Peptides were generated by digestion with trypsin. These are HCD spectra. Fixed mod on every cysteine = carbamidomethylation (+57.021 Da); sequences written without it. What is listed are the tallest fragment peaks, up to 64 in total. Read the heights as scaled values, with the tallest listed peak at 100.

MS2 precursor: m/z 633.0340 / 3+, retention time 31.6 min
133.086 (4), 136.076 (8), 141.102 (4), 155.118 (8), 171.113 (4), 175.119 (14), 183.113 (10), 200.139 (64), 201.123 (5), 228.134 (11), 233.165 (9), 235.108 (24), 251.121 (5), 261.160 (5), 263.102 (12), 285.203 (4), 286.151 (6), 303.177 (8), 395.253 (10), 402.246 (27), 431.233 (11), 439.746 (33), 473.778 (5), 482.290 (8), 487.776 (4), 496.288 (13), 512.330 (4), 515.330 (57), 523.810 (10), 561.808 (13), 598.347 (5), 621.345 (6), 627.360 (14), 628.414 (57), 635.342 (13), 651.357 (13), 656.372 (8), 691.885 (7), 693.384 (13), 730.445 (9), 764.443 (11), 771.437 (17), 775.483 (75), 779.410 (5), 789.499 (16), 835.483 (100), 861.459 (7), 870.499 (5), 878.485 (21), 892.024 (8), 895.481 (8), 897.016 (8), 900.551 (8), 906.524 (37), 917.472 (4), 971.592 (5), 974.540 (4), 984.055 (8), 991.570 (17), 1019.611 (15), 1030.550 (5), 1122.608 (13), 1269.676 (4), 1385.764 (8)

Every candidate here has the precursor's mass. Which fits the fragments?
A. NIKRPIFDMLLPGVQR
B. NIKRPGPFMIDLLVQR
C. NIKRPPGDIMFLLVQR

C: NIKRPPGDIMFLLVQR.

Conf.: 99%
Assigned peaks: y14^2+ = 835.483; y6 = 775.483; a2 = 200.139; y5 = 628.414; y4 = 515.330; y7 = 906.524; b8^2+ = 439.746; y3 = 402.246; b8 = 878.485; y13^2+ = 771.437; b9 = 991.570; y8 = 1019.611; y1 = 175.119; p-NH3^3+ = 627.360; b10^2+ = 561.808; b11^2+ = 635.342; b9^2+ = 496.288; b10 = 1122.608; y12^2+ = 693.384; b2 = 228.134; b8-NH3^2+ = 431.233; int(FL-CO) = 233.165; y15^2+ = 892.024; y2 = 303.177; y12 = 1385.764; b8-NH3 = 861.459; b12^2+ = 691.885; y2-NH3 = 286.151; int(FL) = 261.160; b11 = 1269.676; b4 = 512.330; b9-NH3 = 974.540; b9-NH3^2+ = 487.776; int(KR) = 285.203